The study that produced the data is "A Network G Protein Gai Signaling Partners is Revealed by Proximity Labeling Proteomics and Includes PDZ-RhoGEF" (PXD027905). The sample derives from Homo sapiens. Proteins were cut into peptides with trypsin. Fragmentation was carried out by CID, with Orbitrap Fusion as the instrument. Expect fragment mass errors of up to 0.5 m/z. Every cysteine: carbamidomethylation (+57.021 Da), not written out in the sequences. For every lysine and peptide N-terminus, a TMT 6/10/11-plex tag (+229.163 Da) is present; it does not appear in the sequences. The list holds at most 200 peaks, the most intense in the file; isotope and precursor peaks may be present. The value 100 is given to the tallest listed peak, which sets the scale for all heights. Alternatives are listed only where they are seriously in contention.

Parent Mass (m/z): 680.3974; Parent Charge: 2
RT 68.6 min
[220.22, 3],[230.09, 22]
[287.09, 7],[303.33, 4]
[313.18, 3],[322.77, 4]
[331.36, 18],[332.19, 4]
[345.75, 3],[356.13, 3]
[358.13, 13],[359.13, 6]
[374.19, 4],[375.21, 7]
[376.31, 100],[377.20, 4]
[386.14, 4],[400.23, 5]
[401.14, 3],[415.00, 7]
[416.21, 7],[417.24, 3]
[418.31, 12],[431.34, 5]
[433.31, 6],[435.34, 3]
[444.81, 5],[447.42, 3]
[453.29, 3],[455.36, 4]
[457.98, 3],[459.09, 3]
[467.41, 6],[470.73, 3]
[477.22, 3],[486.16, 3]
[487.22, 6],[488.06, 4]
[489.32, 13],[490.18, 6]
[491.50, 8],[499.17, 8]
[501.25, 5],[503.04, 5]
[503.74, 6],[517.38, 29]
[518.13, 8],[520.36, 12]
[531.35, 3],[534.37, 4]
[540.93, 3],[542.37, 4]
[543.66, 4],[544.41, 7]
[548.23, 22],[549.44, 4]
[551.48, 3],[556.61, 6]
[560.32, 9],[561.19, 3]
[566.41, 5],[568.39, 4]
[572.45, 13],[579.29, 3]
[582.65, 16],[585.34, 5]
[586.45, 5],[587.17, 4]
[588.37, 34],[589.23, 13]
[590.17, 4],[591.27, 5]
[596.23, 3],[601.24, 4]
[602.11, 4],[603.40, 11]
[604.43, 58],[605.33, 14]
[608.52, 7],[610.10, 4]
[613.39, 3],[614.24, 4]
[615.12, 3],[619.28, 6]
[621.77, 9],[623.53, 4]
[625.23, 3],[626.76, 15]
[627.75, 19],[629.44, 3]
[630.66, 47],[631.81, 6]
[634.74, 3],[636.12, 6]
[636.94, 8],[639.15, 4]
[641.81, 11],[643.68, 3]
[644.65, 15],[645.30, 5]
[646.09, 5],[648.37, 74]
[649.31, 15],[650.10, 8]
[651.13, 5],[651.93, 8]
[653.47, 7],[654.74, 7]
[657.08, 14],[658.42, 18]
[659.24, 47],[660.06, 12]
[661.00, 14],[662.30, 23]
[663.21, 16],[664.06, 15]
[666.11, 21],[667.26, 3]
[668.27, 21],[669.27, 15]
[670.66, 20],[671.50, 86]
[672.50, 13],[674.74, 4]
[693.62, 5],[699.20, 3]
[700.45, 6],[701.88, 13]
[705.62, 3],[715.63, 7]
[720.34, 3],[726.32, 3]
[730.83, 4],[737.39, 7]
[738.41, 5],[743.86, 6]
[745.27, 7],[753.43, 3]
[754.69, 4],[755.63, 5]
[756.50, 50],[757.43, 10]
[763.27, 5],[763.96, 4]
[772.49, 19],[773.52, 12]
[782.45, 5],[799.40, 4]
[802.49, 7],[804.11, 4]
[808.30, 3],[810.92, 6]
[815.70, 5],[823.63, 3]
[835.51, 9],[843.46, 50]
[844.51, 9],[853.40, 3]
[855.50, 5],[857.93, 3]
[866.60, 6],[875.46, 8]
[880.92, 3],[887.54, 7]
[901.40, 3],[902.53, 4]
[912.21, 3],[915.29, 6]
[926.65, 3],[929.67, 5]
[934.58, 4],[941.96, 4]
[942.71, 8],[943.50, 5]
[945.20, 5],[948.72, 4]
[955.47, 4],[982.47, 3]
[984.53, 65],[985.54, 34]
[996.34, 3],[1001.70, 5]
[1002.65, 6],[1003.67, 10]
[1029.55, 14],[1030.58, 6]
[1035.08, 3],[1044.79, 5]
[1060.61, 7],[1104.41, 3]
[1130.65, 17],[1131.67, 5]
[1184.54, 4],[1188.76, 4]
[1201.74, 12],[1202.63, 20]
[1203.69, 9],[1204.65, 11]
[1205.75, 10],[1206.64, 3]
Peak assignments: [(376.31, "y1 +K"), (588.37, "y3 +PD"), (659.24, "y4 +A"), (756.50, "y5 +P"), (843.46, "y6 +S"), (1029.55, "y8 +SV"), (331.36, "b1 +T"), (418.31, "b2 +S"), (517.38, "b3 +V"), (604.43, "b4 +S"), (772.49, "b6 +PA"), (984.53, "b8 +PD"), (400.23, "b2-H2O"), (489.32, "a3"), (671.50, "p-H2O++"), (377.20, "y1 iso1"), (589.23, "y3 iso1"), (605.33, "b4 iso1"), (660.06, "y4 iso1"), (757.43, "y5 iso1"), (773.52, "b6 iso1"), (844.51, "y6 iso1"), (985.54, "b8 iso1"), (1030.58, "y8 iso1")]
Top hit: TSVSPAPDK
P(correct): 0.99
Theoretical neutral mass: 1358.7811 Da
Precursor error: -0.6 ppm
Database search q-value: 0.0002
From protein: Zinc finger protein 217 (ZNF217, O75362)
Location: 845-853
Protein's organism: Homo sapiens
Order not fixed by the main ion series: P7-D8